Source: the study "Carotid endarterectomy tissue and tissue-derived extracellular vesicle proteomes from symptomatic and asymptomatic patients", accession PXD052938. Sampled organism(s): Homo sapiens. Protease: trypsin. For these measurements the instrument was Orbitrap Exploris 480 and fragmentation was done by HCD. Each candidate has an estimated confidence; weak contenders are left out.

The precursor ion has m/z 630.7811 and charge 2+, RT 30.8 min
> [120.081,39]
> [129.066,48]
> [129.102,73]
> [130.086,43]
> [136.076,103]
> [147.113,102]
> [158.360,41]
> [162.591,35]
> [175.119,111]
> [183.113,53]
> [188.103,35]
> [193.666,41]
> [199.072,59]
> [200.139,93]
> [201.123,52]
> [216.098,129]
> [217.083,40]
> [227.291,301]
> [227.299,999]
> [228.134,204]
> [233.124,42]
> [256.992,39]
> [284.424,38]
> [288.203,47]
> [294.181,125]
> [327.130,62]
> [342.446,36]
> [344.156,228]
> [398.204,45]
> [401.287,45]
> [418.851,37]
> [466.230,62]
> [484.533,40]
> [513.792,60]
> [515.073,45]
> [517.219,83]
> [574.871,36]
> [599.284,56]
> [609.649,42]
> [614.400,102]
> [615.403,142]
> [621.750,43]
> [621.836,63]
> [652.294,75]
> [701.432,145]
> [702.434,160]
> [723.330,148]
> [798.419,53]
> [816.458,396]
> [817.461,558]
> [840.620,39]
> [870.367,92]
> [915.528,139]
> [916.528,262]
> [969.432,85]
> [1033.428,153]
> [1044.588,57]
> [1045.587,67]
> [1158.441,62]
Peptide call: INYM(ox)AADGDFK (near certain, 99%)
PTMs: oxidation on M4; Elemental formula: C55H81N13O19S; Mass error: -1.3 ppm; Intensity explained: 22%; Cleavages seen: 7 of 10; From protein: Galectin-1 (LGALS1, P09382); Position in protein: 118-128; Neutral mass: 1259.548 Da; Order taken from the database: I1-N2, A6-D7, G8-D9
Identified fragments: 147.113 = y1 | 294.181 = y2 | 466.230 = y4 | 652.294 = y6 | 723.330 = y7 | 870.367 = y8 | 1033.428 = y9 | 517.219 = y9²⁺ | 228.134 = b2 | 129.102 = y1-H2O | 130.086 = y1-NH3 | 969.432 = y9-CH4SO | 200.139 = a2 | 120.081 = imm F | 136.076 = imm Y